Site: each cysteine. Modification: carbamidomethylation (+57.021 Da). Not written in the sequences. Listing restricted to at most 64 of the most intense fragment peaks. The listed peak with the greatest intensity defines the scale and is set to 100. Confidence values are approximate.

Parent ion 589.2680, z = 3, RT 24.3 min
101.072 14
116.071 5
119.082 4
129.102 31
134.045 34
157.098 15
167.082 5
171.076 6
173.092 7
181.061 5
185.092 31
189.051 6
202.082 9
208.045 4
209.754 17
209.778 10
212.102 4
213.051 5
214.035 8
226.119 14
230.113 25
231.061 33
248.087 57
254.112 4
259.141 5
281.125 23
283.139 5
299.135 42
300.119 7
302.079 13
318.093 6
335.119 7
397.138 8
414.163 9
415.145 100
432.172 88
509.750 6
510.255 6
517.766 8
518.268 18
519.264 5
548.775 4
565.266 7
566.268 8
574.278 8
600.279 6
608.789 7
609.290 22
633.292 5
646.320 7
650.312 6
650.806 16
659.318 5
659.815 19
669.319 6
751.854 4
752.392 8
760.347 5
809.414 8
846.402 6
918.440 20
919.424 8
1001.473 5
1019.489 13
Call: KMKEEEAATQSTPSND (prob. 99%)
Modifications: none; Molecular formula: C70H116N20O31S; Theoretical neutral mass: 1764.7836 Da; Precursor error: -0.8 ppm; Matched intensity: 60%; Bonds covered: 8 of 15; Protein match: DNA-directed RNA polymerase subunit beta' (rpoC, A0A3Q8CS41); Residues: 1207-1222; Organism: Liquorilactobacillus hordei
Interpreted peaks:
immonium Q	101.072
y1+	134.045
internal-PS-CO	157.098
internal-PS-H2O	167.082
internal-AT	173.092
internal-PS	185.092
internal-SN	202.082
internal-TQ-H2O	212.102
internal-TQ	230.113
y2-NH3+	231.061
y2+	248.087
b4++	259.141
internal-PSN-H2O	281.125
internal-PSN	299.135
y3-NH3+	318.093
y3+	335.119
y4-H2O+	414.163
y4-NH3+	415.145
y4+	432.172
b9++	509.750
b9++ isotope	510.255
b10-NH3++	565.266
b5+	646.320
b7+	846.402

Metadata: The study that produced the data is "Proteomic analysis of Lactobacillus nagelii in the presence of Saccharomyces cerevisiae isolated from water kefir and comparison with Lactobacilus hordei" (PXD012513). Sample conditions: organism: Liquorilactobacillus hordei; strain: TMW 1.1822; material: whole culture cells; treatment: none (single culture); time: 10 hour; medium: water kefir medium. Proteolysis: trypsin. Recorded with HCD fragmentation (instrument: Q Exactive HF).